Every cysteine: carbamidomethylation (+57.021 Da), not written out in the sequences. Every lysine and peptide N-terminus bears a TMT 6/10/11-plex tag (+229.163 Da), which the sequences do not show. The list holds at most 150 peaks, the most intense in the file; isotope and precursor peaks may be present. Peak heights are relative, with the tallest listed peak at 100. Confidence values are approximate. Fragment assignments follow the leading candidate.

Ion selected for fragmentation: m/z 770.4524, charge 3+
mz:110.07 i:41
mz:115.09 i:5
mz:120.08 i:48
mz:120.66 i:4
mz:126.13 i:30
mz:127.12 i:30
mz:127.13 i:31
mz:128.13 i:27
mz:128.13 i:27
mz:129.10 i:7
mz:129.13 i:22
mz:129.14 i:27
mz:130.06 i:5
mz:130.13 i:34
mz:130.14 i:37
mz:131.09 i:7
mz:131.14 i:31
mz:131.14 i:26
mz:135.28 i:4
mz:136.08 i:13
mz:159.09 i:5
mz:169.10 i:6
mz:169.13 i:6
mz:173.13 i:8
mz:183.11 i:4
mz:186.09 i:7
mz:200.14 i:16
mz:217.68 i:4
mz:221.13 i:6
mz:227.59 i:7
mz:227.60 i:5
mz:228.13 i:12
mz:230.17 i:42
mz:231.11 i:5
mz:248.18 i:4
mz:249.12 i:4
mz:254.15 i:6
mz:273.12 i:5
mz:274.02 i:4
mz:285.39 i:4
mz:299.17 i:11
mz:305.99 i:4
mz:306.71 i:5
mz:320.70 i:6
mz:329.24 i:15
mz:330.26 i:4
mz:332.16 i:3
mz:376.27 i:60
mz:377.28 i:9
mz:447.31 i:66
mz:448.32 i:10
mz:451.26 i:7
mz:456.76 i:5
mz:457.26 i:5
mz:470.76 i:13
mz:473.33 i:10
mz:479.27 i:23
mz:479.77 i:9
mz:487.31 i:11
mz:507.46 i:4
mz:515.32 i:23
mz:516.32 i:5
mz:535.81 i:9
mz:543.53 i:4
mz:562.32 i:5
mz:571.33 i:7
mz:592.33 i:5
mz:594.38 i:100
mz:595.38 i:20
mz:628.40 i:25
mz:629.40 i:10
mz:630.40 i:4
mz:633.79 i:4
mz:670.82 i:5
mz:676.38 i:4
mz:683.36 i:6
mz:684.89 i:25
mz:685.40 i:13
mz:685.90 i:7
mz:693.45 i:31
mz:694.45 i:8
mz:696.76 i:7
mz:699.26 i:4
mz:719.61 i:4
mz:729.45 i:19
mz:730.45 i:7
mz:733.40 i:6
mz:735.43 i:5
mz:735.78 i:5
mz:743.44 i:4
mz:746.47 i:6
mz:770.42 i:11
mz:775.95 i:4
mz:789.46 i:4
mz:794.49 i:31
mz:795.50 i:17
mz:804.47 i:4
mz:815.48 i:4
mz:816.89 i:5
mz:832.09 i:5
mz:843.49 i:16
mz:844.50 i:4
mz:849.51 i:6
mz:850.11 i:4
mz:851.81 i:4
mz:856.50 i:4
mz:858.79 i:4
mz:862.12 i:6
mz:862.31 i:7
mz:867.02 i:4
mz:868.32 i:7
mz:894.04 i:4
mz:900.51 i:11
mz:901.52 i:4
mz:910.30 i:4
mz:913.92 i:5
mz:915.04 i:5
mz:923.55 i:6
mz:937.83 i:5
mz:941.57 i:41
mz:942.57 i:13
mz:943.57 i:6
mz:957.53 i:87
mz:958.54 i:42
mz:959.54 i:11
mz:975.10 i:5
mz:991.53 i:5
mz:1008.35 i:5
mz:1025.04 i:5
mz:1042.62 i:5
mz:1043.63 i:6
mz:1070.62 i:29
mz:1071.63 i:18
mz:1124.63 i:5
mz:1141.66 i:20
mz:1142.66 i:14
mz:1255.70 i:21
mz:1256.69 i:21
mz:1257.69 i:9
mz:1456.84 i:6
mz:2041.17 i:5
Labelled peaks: 376.27 [y1]; 447.31 [y2]; 594.38 [y3]; 693.45 [y4]; 794.49 [y5]; 941.57 [y6]; 329.24 [b1]; 515.32 [b2]; 628.40 [b3]; 729.45 [b4]; 843.49 [b5]; 900.51 [b6]; 957.53 [b7]; 1070.62 [b8]; 1141.66 [b9]; 1255.70 [b10]; 923.55 [y6-H2O]; 1124.63 [b9-NH3]; 1042.62 [a8]; 186.09 [internal AN]; 200.14 [internal NI-CO]; 221.13 [internal FT-CO]; 228.13 [internal NI]; 231.11 [internal FT-H2O]; 249.12 [internal FT]; 273.12 [internal TNG]; 299.17 [internal LAN]; 120.08 [imm F]; 159.09 [imm W]; 230.17 [whole tag]; 126.13 [tag reporter]; 127.12 [tag reporter]; 127.13 [tag reporter]; 128.13 [tag reporter]; 128.13 [tag reporter]; 129.13 [tag reporter]; 129.14 [tag reporter]; 130.13 [tag reporter]; 130.14 [tag reporter]; 131.14 [tag reporter]; 131.14 [tag reporter]; 377.28 [y1 isotope]; 448.32 [y2 isotope]; 516.32 [b2 isotope]; 595.38 [y3 isotope]; 629.40 [b3 isotope]; 630.40 [b3 2nd isotope]; 694.45 [y4 isotope]; 730.45 [b4 isotope]; 795.50 [y5 isotope]; 844.50 [b5 isotope]; 901.52 [b6 isotope]; 942.57 [y6 isotope]; 943.57 [y6 2nd isotope]; 958.54 [b7 isotope]; 959.54 [b7 2nd isotope]; 1043.63 [a8 isotope]; 1071.63 [b8 isotope]; 1142.66 [b9 isotope]; 1256.69 [b10 isotope]; 1257.69 [b10 2nd isotope]
Potential peptides:
* VWITNGGLANIFTVFAK [99%]
Modified residues: only the fixed ones
Formula: C105[13C]8H175N23[15N]2O26
Monoisotopic mass: 2308.3349 Da
Precursor error: +0.2 ppm
Explained intensity: 72%
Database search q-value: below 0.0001
Source protein: Complex I assembly factor ACAD9, mitochondrial (Acad9, Q8JZN5)
Order not fixed by the main ion series: none

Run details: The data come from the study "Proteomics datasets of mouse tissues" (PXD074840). The origin of the sample is Mus musculus. Experimental condition: strain: C57BL/6N; sex: male and female mixed in TMT set. enzyme=trypsin. Fragmentation: HCD; instrument: Orbitrap Exploris 240.